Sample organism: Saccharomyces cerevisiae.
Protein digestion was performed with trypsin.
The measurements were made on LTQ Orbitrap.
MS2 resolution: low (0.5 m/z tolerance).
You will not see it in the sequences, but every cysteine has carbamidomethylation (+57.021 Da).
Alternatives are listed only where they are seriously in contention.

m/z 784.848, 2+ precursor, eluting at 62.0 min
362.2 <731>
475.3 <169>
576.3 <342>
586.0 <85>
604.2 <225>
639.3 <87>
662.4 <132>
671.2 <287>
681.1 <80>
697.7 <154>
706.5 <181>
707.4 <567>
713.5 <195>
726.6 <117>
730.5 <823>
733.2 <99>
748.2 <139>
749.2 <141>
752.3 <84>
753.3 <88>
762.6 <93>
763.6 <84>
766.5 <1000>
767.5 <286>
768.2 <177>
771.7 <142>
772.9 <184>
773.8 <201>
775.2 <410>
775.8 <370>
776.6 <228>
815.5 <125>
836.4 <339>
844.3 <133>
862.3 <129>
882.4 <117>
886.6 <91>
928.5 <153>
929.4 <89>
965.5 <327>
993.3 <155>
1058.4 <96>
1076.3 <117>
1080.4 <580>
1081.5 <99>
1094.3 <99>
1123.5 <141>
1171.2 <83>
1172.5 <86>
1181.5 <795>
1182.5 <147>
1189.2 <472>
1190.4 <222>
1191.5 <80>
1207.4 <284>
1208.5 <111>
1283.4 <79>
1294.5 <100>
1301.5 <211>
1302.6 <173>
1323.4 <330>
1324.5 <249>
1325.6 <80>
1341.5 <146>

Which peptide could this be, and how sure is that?
VGACTDEEMTISQK
Assignment confidence: very high

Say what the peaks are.
y3 (362.2), y4 (475.3), y5 (576.3), b6 (604.2), y6 (707.4), b7 (733.2), precursor-H2O++ (775.8), y7 (836.4), b8-H2O (844.3), b8 (862.3), y8 (965.5), b9 (993.3), y9 (1080.4), y9 13C (1081.5), b10 (1094.3), y10 (1181.5), y10 13C (1182.5), b11 (1207.4), b11 13C (1208.5), b12 (1294.5), y11 (1341.5)

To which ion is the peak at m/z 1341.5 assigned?
m/z 1341.5 is y11: the last 11 residues (CTDEEMTISQK), charge 1+.

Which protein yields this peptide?
Exosome complex component RRP43 (RRP43, P25359), residues 141 to 154.

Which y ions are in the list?
y3, y4, y5, y6, y7, y8, y9, y10 and y11.

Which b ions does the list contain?
b6, b7, b8, b9, b10, b11 and b12.